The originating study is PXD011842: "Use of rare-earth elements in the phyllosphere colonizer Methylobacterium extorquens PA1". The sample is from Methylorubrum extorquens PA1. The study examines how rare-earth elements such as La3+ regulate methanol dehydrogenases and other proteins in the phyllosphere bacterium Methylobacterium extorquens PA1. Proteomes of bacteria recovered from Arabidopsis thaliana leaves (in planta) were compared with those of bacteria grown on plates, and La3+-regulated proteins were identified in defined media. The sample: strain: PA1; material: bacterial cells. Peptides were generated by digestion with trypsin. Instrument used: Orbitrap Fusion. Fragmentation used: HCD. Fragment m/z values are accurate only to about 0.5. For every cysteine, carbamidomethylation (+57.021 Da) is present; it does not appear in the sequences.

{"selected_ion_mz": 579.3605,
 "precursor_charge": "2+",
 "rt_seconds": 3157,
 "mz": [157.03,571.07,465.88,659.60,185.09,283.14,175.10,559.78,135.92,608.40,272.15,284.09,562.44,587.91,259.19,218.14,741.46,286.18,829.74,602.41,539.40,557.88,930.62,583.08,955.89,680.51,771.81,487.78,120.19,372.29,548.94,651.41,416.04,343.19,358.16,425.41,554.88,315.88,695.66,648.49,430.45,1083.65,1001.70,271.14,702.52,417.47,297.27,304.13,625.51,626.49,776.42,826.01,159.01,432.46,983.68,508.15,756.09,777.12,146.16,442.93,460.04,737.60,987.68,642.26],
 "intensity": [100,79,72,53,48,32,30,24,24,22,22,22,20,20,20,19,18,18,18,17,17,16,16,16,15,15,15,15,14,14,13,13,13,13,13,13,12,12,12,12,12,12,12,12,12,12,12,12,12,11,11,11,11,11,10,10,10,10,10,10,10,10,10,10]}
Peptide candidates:
1. RFLVAPSLVR (99%)
Modified residues: none | Formula: C54H92N16O12 | Calculated mass: 1156.7081 Da | Error: -1.4 ppm | Matched intensity: 18% | Bond coverage: 5 of 9 | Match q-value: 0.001
Ions assigned: 157.03: y1-H2O | 175.10: y1 | 741.46: y7 | 286.18: b2-H2O or y5²⁺ | 120.19: imm(F) | 1001.70: y9 | 304.13: b2 | 983.68: b9 | 642.26: y6